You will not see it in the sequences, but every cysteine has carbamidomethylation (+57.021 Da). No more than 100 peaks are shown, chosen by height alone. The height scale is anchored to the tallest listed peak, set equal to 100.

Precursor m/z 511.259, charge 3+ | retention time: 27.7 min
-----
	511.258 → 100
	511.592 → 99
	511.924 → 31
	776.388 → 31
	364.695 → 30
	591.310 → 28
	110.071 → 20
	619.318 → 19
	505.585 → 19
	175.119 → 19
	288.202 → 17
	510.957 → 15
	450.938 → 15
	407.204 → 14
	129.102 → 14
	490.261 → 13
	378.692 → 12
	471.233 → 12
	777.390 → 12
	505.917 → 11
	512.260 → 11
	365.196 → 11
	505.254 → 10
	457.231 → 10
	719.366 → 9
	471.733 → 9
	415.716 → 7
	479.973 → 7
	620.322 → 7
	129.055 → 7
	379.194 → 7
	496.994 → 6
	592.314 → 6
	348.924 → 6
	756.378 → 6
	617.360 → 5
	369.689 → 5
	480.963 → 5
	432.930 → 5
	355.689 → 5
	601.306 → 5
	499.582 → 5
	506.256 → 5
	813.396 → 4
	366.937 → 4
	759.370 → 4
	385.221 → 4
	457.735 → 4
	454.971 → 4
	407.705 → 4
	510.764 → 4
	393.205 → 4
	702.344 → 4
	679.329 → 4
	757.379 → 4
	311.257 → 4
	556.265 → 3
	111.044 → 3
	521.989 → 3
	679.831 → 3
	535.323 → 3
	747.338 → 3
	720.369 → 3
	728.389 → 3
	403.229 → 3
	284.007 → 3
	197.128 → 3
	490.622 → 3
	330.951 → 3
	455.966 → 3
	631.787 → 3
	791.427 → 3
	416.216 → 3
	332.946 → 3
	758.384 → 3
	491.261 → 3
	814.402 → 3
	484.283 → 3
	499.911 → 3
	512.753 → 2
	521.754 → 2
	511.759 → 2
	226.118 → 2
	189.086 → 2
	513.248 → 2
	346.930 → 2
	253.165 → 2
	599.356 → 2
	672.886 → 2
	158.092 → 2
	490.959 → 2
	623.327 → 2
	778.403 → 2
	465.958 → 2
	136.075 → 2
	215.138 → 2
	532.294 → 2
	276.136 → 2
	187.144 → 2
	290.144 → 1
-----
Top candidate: LRN[Deamidated]FSHGQTSLDR [very strong, 99%]
Modified residues: deamidation on N3 | Calculated monoisotopic mass: 1530.7539 Da | Bond coverage: 11 of 12 | Source protein: Dipeptidase 3 (DPEP3, Q9H4B8)
Matched peaks: [(175.119, "y(1)"), (290.144, "y(2)"), (403.229, "y(3)"), (490.261, "y(4)"), (591.310, "y(5)"), (719.366, "y(6)"), (776.388, "y(7)"), (457.231, "y(8)++"), (631.787, "y(11)++"), (385.221, "b(3)"), (532.294, "b(4)"), (619.318, "b(5)"), (756.378, "b(6)"), (378.692, "b(6)++"), (813.396, "b(7)"), (407.204, "b(7)++"), (471.233, "b(8)++"), (521.754, "b(9)++"), (679.329, "b(12)++"), (158.092, "y(1)-NH3"), (702.344, "y(6)-NH3"), (759.370, "y(7)-NH3"), (253.165, "b(2)-NH3"), (601.306, "b(5)-H2O"), (369.689, "b(6)-H2O++"), (513.248, "b(9)-NH3++"), (556.265, "b(10)-H2O++"), (505.254, "p-H2O+++"), (505.585, "p-NH3+++"), (511.258, "p+++"), (189.086, "internal TS"), (110.071, "imm(H)"), (379.194, "b(6)++ M+1"), (407.705, "b(7)++ M+1"), (457.735, "y(8)++ M+1"), (471.733, "b(8)++ M+1"), (491.261, "y(4) M+1"), (505.917, "p-NH3+++ M+1"), (506.256, "p-NH3+++ M+2"), (511.592, "p+++ M+1"), (511.924, "p+++ M+2"), (512.260, "p+++ M+3"), (592.314, "y(5) M+1"), (620.322, "b(5) M+1"), (679.831, "b(12)++ M+1"), (720.369, "y(6) M+1"), (757.379, "b(6) M+1"), (758.384, "b(6) M+2"), (777.390, "y(7) M+1"), (814.402, "b(7) M+1")]

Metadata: The material is from Homo sapiens. Fragmented using HCD.